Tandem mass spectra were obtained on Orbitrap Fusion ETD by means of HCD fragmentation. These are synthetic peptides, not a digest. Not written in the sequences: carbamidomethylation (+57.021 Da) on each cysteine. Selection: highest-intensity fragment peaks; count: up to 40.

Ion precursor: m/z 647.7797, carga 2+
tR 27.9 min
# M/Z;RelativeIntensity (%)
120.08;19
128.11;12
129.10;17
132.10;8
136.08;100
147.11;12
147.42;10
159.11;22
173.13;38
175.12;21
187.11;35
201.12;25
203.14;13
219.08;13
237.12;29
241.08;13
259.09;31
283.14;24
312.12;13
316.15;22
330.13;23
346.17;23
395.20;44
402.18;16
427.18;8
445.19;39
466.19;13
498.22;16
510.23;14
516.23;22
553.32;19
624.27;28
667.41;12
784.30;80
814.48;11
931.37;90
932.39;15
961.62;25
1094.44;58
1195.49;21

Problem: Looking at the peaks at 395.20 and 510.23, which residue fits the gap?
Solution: gap=115.03; residue=aspartate (D); residue mass=115.03

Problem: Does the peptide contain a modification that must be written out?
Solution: No reportable modification.

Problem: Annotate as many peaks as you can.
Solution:
120.08	Imm-F
136.08	Imm-Y
173.13	a2
175.12	y1
201.12	b2
346.17	b3-H2O
395.20	y3
466.19	y7++
510.23	y4
624.27	y5
784.30	y6
931.37	y7
932.39	y7 M+1
1094.44	y8
1195.49	y9

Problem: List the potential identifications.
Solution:
* VTYFCNDGYR (confident)

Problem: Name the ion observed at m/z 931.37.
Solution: At m/z 931.37 the ion is y7, which denotes the last 7 residues (FCNDGYR), charge 1+.

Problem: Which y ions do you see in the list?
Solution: y1, y3, y4, y5, y6, y7, y8 and y9.

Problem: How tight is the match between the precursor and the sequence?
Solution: Taking 647.7797 as the calculated m/z, the error equals 0.0 ppm.